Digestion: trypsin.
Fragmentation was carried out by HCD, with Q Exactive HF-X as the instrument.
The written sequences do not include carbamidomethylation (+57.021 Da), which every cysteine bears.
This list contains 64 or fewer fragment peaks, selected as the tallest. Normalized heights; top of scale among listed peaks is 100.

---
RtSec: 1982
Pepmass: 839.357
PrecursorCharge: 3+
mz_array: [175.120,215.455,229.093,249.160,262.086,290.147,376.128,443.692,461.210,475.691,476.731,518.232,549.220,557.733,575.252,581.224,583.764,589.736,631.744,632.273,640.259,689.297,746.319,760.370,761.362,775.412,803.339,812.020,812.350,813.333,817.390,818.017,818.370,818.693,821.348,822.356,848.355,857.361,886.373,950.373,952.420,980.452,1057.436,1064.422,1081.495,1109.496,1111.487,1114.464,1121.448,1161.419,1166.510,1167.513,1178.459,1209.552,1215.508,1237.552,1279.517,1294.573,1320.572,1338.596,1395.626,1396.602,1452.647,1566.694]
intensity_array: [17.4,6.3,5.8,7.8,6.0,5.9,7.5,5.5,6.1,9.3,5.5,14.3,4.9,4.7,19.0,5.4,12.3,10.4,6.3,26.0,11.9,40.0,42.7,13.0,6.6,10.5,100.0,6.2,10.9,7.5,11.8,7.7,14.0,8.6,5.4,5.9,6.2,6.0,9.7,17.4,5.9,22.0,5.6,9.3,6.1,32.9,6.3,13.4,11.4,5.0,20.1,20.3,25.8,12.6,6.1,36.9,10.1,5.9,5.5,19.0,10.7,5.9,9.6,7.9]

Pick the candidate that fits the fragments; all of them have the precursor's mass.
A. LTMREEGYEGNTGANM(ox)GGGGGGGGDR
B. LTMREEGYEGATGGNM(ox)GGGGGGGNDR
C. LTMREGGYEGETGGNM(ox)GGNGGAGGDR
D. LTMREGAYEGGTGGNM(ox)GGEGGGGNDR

B
Count the b and y ions that match: 15 for A, 29 for B, 2 for C and 7 for D.

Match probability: 0.99
Peaks accounted for: 175.12 is y1, 229.09 is internal GGN, 262.09 is internal NM(ox), 290.15 is y2, 376.13 is internal GGNM(ox), 443.69 is y11-CH4SO++, 461.21 is y4, 475.69 is y11++, 518.23 is y5, 557.73 is y14-CH4SO++, 575.25 is y6, 581.22 is y14-NH3++, 583.76 is b10++, 589.74 is y14++, 631.74 is y15-NH3++, 632.27 is y7, 640.26 is y15++, 689.30 is y8, 746.32 is y9, 760.37 is b6, 803.34 is y10, 817.39 is b7, 848.36 is b16-H2O++, 857.36 is b16++, 886.37 is y11-CH4SO, 950.37 is y11, 980.45 is b8, 1057.44 is y13-CH4SO, 1064.42 is y12, 1081.50 is a9, 1109.50 is b9, 1114.46 is y14-CH4SO, 1121.45 is y13, 1166.51 is b10, 1167.51 is b10 isotope, 1178.46 is y14, 1209.55 is a11, 1215.51 is y15-CH4SO, 1237.55 is b11, 1279.52 is y15, 1338.60 is b12, 1395.63 is b13, 1452.65 is b14, 1566.69 is b15